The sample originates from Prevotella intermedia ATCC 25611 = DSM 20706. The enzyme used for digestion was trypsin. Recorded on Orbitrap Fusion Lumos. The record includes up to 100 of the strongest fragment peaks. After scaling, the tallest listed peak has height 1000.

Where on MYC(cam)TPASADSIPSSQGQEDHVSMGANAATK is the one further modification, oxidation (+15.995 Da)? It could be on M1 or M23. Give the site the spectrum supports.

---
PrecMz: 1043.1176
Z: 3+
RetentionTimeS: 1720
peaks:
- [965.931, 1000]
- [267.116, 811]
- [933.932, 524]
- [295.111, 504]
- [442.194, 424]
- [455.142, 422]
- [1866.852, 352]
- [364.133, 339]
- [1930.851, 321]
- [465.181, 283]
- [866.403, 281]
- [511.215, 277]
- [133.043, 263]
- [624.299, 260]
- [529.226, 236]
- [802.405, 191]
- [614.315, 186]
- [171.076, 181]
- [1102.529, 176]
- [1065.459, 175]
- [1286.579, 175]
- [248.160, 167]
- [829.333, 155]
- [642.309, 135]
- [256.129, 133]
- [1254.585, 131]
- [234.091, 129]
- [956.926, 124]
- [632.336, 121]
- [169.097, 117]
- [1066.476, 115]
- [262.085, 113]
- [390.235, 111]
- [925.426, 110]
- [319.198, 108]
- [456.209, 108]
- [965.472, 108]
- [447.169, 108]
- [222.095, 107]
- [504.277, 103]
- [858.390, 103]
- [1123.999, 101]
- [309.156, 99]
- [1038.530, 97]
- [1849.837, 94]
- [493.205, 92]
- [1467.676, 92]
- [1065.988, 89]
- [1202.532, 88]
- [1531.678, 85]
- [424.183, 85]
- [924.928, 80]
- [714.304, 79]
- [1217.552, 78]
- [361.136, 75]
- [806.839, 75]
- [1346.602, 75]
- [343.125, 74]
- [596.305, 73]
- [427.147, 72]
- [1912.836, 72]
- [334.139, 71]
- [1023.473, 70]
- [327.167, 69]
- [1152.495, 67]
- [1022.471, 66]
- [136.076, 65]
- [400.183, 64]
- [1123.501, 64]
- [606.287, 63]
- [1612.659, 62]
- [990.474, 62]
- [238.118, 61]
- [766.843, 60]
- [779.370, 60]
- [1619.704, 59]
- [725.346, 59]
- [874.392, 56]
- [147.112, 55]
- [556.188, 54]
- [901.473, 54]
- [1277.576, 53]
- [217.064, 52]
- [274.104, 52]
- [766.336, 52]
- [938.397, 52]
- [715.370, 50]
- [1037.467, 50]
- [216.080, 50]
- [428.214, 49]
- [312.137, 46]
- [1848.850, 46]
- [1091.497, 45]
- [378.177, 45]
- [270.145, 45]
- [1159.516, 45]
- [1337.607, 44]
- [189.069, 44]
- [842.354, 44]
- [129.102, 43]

Take b2 at 295.111, b3 at 455.142 and y19^2 at 965.931: this evidence fits M23 and not M1. With the modification at M23, the peptide reads MYC(cam)TPASADSIPSSQGQEDHVSM(ox)GANAATK.

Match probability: 0.99
Peak labels: 129.102 -> y1-H2O; 133.043 -> imm(C(cam)); 136.076 -> imm(Y); 147.112 -> y1; 169.097 -> internal-PA; 234.091 -> internal-C(cam)T-CO; 238.118 -> internal-PAS-H2O; 248.160 -> y2; 256.129 -> internal-PAS; 262.085 -> internal-C(cam)T; 267.116 -> a2; 270.145 -> internal-TPA; 274.104 -> internal-SAD; 295.111 -> b2; 319.198 -> y3; 327.167 -> internal-PASA; 361.136 -> internal-SADS; 390.235 -> y4; 400.183 -> internal-PSSQ; 427.147 -> a3; 442.194 -> internal-PASAD; 455.142 -> b3; 504.277 -> y5; 529.226 -> internal-PASADS; 556.188 -> b4; 632.336 -> y7; 715.370 -> y8-CH4SO; 766.336 -> y15^2; 766.843 -> y15^2 iso1; 779.370 -> y8; 802.405 -> y9-CH4SO; 866.403 -> y9; 901.473 -> y10-CH4SO; 933.932 -> y19-CH4SO^2; 956.926 -> y19-H2O^2; 965.472 -> y10; 965.931 -> y19^2; 990.474 -> y20-CH4SO^2; 1022.471 -> y20^2; 1038.530 -> y11-CH4SO; 1065.988 -> y21^2; 1091.497 -> y22-CH4SO^2; 1102.529 -> y11; 1123.501 -> y22^2; 1123.999 -> y22^2 iso1; 1202.532 -> y24^2; 1217.552 -> y12; 1254.585 -> y26-CH4SO^2; 1277.576 -> y26-H2O^2; 1286.579 -> y26^2; 1346.602 -> y13; 1467.676 -> y15-CH4SO; 1531.678 -> y15; 1866.852 -> y19-CH4SO; 1912.836 -> y19-H2O; 1930.851 -> y19